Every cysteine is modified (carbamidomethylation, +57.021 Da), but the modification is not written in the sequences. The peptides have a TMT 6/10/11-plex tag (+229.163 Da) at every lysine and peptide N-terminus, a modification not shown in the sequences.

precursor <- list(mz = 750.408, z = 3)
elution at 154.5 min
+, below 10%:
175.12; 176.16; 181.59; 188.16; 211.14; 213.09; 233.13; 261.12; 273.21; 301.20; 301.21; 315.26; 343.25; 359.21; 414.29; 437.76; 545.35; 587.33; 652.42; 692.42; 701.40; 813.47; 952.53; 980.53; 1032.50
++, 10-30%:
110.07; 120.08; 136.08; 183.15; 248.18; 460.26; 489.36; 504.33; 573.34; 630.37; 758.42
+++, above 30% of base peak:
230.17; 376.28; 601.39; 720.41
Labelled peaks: whole tag 230.17, y(1) 376.28, b(4) 720.41, y(3) 601.39, b(3) 573.34, b(2) 460.26, immonium F 120.08, immonium Y 136.08, y(2) 504.33, y(3) 2+ 301.20, int(PY-CO) 233.13, y(5) 813.47, b(1) 359.21, b(6) 980.53, a(3) 545.35, a(4) 692.42, int(PD) 213.09, int(PY) 261.12, a(6) 952.53
First choice: ETIFPYLEDVPDPQK 0.99
Molecular formula: C99[13C]8H163N19[15N]2O31; Theoretical neutral mass: 2248.2033 Da; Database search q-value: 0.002; Order not shown by the fragments: P5-Y6, L7-V10, P11-D12

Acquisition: Species sampled: Sus scrofa domesticus. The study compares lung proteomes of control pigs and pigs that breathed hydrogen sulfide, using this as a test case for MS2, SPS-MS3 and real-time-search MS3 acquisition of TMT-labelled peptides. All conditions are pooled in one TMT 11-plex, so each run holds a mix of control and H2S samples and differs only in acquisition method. Sample details: material: lung tissue; tmt mix: control and hydrogen sulfide inhalation lung samples; fraction: fraction 4. Cleaved with trypsin. Spectra were recorded on Orbitrap Fusion Lumos using HCD fragmentation.